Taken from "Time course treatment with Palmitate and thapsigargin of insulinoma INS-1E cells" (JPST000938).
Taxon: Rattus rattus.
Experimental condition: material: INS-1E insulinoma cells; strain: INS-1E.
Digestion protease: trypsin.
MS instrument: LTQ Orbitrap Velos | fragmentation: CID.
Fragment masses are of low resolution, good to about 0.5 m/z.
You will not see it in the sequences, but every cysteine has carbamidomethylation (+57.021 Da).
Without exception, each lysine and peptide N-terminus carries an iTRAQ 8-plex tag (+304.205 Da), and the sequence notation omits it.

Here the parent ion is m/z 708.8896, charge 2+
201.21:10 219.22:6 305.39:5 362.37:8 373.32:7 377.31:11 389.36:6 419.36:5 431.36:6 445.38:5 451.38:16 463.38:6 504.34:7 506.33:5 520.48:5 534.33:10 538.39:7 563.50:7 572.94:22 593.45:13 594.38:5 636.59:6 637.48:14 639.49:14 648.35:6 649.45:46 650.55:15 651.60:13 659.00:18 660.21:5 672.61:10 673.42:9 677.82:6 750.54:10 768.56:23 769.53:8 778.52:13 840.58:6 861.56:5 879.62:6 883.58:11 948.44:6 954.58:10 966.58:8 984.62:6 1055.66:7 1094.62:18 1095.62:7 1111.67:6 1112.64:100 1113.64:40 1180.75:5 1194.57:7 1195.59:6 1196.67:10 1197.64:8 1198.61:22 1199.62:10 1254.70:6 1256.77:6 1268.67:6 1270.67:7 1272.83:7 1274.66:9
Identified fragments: [(451.38, "y1"), (538.39, "y2"), (639.49, "y3"), (768.56, "y4"), (883.58, "y5"), (954.58, "y6"), (1055.66, "y7"), (362.37, "b1"), (463.38, "b2"), (534.33, "b3"), (649.45, "b4"), (778.52, "b5"), (879.62, "b6"), (966.58, "b7"), (520.48, "y2-H2O"), (750.54, "y4-H2O"), (445.38, "b2-H2O"), (861.56, "b6-H2O"), (948.44, "b7-H2O"), (506.33, "a3"), (650.55, "b4 13C"), (769.53, "y4 13C")]
Match: GTADETSK
Chance of being right: 99%
PTMs: only the fixed ones | Formula: C45[13C]14H101N15[15N]2O22 | Precursor mass error: -5.0 ppm | Source protein: AP-2 complex subunit mu (Ap2m1, P84092) | Measured neutral mass: 1415.765 Da | Residues the ladder does not order: none